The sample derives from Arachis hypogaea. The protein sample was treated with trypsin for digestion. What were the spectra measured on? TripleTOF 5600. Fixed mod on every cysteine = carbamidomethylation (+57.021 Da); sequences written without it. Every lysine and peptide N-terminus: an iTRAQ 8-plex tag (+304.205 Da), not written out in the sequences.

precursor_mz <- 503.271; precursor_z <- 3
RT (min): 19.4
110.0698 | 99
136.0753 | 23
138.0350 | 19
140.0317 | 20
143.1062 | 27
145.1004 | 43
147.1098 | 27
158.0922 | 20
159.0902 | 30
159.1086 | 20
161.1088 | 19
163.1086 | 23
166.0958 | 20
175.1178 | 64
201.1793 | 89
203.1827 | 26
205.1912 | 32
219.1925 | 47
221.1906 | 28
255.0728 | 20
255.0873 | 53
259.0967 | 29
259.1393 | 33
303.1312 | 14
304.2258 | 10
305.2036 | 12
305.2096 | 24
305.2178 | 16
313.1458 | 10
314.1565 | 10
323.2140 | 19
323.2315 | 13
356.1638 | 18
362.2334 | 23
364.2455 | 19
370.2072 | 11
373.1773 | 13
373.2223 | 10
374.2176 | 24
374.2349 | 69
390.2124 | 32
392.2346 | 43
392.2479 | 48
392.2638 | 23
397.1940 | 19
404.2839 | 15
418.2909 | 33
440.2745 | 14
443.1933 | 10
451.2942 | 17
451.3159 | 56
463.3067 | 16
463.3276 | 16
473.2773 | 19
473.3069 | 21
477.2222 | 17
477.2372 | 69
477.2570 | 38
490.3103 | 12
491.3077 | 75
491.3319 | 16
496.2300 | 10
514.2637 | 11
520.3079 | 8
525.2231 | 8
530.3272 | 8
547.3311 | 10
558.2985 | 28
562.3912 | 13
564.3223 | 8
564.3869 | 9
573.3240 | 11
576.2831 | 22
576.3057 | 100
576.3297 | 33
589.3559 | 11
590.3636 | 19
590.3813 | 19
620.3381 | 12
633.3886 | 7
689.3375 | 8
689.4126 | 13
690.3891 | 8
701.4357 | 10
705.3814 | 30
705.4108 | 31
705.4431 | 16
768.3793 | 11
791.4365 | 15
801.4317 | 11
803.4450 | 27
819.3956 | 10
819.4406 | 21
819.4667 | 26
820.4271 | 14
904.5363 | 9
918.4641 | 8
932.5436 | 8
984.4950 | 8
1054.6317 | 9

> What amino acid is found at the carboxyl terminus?
Arginine, written R.

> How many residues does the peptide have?
11 residues in total.

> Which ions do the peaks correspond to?
175.1178 = y1 +R, 390.2124 = y3 +NT, 477.2372 = y4 +S, 576.3057 = y5 +V, 803.4450 = y7 +NL, 918.4641 = y8 +D, 392.2479 = b1 +S, 491.3077 = b2 +V, 590.3813 = b3 +V, 705.4108 = b4 +D, 819.4406 = b5 +N, 932.5436 = b6 +L, 158.0922 = y1-NH3, 259.1393 = y2-NH3, 373.1773 = y3-NH3, 558.2985 = y5-H2O, 473.3069 = b2-H2O, 801.4317 = b5-H2O, 364.2455 = a1, 562.3912 = a3, 904.5363 = a6, 303.1312 = SNT internal

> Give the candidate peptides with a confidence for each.
SVVDNLVSNTR
Est. probability: 99%
Lower-ranked matches: nothing close

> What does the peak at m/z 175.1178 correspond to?
m/z 175.1178 is assigned as y1, that is, the last residue (R), charge 1+.

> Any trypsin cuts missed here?
It has none.

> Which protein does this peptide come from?
Membrane-associated 30 kDa protein (Ahy_B03g068186, A0A445A929), residues 181 to 191 (other genes whose proteins hold it: 1).